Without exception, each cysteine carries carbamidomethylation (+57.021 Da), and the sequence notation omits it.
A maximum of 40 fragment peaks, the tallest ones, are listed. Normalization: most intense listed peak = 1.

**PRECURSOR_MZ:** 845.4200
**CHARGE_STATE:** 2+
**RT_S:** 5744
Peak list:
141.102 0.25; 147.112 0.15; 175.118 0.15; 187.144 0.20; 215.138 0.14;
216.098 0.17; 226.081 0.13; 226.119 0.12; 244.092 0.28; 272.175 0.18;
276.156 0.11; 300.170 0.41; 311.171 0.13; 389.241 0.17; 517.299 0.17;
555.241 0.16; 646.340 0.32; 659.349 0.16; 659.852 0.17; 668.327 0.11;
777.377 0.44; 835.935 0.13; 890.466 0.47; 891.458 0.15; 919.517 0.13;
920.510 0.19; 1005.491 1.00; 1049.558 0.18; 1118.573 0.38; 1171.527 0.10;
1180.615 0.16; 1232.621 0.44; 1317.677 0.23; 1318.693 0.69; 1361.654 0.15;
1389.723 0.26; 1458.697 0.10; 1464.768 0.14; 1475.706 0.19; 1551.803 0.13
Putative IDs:
1) LTNENLDLMEQLEK (99%)
Elemental formula: C71H120N18O27S | Calculated monoisotopic mass: 1688.8291 Da | Mass error: -2.2 ppm | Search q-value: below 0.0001 | Protein's organism: Homo sapiens | Stretches of unproven order: L1-T2
Annotation: {"y8": 1005.491, "y7": 890.466, "y6": 777.377, "y10": 1232.621, "y9": 1118.573, "y5": 646.340, "internal NE": 244.092, "a2": 187.144, "y12": 1475.706, "y4": 517.299, "y3": 389.241, "internal TN": 216.098, "b5-NH3": 555.241, "y1": 147.112, "y11": 1361.654, "b2": 215.138, "b3-H2O": 311.171, "internal NE-H2O": 226.081, "b6-NH3": 668.327, "y2": 276.156, "y12-NH3": 1458.697}

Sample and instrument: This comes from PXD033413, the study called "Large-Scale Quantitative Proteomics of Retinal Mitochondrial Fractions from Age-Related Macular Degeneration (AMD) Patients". Organism: Homo sapiens. Recorded for this sample: material: retinal pigment epithelium, organelle-enriched fraction; clinical group: early AMD (Minnesota Grading System stage 2). Digestion of the proteins employed trypsin. The data come from Orbitrap Fusion Lumos.